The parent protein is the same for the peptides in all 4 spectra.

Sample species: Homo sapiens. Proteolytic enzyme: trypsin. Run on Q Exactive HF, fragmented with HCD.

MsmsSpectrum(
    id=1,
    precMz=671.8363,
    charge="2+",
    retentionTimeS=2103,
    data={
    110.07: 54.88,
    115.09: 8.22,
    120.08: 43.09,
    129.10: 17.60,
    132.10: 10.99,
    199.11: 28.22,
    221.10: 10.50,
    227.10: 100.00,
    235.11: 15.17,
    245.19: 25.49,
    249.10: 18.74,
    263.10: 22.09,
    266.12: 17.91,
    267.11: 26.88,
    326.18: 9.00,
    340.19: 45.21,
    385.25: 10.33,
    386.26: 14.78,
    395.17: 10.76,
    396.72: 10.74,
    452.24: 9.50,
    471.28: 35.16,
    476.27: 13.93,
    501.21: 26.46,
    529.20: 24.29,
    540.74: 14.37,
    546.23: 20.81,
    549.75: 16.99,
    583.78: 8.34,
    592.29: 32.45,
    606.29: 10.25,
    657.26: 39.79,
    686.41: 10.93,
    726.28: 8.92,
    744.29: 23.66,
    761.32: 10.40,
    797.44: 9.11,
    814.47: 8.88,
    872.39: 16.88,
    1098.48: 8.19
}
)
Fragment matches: immonium H 110.07; immonium F 120.08; y1+ 132.10; internal PE-CO 199.11; internal PE 227.10; a2+ 235.11; y2+ 245.19; internal EH-H2O 249.10; b2+ 263.10; internal HQ 266.12; internal EH 267.11; internal PEI 340.19; internal EHQ 395.17; y4+ 471.28; y8++ 476.27; a4+ 501.21; b4+ 529.20; b9-H2O++ 540.74; b9++ 549.75; b10++ 606.29; b5+ 657.26; y6+ 686.41; b6-H2O+ 726.28; b6+ 744.29; y7-NH3+ 797.44; y7+ 814.47; b7+ 872.39; b9+ 1098.48
Peptide call: FDEHQSKPEIL, 99%

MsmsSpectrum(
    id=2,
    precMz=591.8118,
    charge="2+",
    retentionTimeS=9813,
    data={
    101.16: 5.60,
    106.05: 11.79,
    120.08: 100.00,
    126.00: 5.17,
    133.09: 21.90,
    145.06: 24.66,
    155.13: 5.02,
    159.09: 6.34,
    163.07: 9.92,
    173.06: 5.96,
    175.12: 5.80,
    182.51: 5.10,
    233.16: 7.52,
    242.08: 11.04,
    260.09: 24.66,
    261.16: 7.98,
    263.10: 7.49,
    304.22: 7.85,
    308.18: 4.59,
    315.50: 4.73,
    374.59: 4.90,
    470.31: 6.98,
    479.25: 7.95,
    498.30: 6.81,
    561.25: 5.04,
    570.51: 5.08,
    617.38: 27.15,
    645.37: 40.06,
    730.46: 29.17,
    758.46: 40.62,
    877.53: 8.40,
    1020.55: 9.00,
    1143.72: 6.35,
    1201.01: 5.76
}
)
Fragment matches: y1+ 106.05; immonium F 120.08; y2-H2O+ 145.06; y2+ 163.07; internal DG 173.06; internal LF-CO 233.16; y3-H2O+ 260.09; internal LF 261.16; internal FD 263.10; a4+ 470.31; b4+ 498.30; a5+ 617.38; b5+ 645.37; a6+ 730.46; b6+ 758.46; b8+ 1020.55
Peptide call: RDILFLFDGS, 99%

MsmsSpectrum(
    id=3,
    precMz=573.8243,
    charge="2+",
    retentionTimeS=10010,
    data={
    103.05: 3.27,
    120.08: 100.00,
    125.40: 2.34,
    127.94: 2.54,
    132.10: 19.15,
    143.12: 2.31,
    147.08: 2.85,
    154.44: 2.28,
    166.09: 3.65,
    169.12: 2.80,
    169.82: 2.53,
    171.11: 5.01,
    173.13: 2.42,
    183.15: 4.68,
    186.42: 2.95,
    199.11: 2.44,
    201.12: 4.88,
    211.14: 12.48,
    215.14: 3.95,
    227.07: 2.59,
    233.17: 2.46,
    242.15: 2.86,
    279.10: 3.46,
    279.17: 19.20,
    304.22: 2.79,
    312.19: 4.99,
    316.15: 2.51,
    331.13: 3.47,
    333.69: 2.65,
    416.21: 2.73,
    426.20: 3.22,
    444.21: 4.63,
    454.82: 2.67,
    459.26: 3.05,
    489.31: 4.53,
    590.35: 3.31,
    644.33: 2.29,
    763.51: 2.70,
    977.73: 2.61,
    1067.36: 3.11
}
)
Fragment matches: immonium F 120.08; y1+ 132.10; internal GI-CO 143.12; internal GI 171.11; a2+ 173.13; internal PL-CO 183.15; internal TP 199.11; b2+ 201.12; internal PL 211.14; internal IT 215.14; internal AGI 242.15; y2+ 279.17; internal ITP 312.19; b3+ 316.15; internal SDAG 331.13; a5+ 416.21; b5-H2O+ 426.20; b5+ 444.21; y4+ 489.31; y5+ 590.35
Peptide call: LSDAGITPLFL, 99%

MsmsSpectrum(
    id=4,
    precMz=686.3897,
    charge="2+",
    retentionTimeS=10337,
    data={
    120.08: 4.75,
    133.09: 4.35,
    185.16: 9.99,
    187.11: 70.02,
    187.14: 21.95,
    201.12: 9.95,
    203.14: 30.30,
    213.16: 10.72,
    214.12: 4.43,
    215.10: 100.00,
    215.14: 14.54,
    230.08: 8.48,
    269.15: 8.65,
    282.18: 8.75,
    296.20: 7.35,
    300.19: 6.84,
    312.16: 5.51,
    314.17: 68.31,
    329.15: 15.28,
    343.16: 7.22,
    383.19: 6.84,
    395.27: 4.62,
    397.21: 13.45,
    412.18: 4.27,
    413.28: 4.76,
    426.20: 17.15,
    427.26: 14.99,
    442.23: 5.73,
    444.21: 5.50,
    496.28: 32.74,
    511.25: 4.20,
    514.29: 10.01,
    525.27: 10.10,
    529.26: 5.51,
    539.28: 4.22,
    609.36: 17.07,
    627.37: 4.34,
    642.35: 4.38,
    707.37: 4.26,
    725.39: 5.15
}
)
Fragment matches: internal VL-CO 185.16; a2+ 187.11; internal LT-CO 187.14; internal LS 201.12; y2+ 203.14; internal VL 213.16; internal VN 214.12; b2+ 215.10; internal LT 215.14; internal ND 230.08; internal VLS-H2O 282.18; internal VLS 300.19; b3+ 314.17; internal VND 329.15; internal NDL 343.16; internal VLSI 413.28; b4+ 427.26; internal IVND 442.23; internal NDLT 444.21; b5-H2O+ 496.28; b5+ 514.29; b6-H2O+ 609.36; b6+ 627.37
Peptide call: DVVLSIVNDLTIA, 99%

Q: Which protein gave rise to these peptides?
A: Collagen alpha-3(VI) chain (COL6A3, P12111).